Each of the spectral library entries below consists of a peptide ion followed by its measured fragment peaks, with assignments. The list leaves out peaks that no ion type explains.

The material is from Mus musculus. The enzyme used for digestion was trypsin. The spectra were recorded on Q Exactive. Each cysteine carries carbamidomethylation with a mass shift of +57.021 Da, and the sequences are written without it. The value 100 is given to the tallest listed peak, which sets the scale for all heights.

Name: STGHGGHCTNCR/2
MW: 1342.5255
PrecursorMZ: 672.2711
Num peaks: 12
110.072 100 imm(H)
335.151 35 y2+
481.185 17 y8++
549.720 61 y9++
550.229 32 y4+
578.228 36 y10++
663.264 46 parent-H2O++
663.755 31 parent-NH3++
710.269 48 y5+
847.333 18 y6+
904.345 35 y7+
961.373 75 y8+
Assignment confidence: very high

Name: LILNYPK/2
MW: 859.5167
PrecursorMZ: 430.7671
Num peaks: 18
70.066 11 imm(P)
84.082 8 imm(K-NH3)
86.097 100 imm(L/I)
87.056 1 imm(N)
129.103 12 y1-H2O+
130.087 3 y1-NH3+
136.076 4 imm(Y)
147.113 6 y1+
199.181 23 a2+
226.155 3 y2-H2O+
227.176 3 b2+
228.135 4 int(LN)
244.166 18 y2+
341.220 1 int(ILN)
407.228 4 y3+
521.270 1 y4+
634.356 7 y5+
747.444 1 y6+
Assignment confidence: very high

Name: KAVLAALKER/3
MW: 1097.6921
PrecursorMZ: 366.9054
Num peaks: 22
84.081 80 imm(K-NH3)
86.097 100 imm(L/I)
143.118 14 int(AV-CO)
158.093 3 y1-NH3+
171.113 10 int(AV)
175.119 19 y1+
183.113 4 b2-NH3+
256.166 3 int(LAA)
273.174 3 y4++
282.182 3 b3-NH3+
284.198 3 int(AVL)
304.161 7 y2+
308.692 4 y5++
344.211 4 y6++
361.230 3 parent-NH3+++
400.755 7 y7++
432.257 15 y3+
466.304 3 b5-NH3+
545.343 8 y4+
616.378 9 y5+
687.415 13 y6+
800.502 9 y7+
Assignment confidence: very high

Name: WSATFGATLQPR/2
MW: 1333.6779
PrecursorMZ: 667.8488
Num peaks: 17
101.072 29 imm(Q)
120.081 68 imm(F)
159.092 100 imm(W)
175.119 41 y1+
187.144 34 int(TL-CO)
215.140 20 int(TL)
255.145 13 y2-NH3+
256.109 16 b2-H2O+
272.171 45 y2+
274.119 18 b2+
327.143 18 b3-H2O+
614.363 16 y5+
742.423 72 y7+
889.491 44 y8+
990.544 24 y9+
1061.578 22 y10+
1148.606 20 y11+
Assignment confidence: very high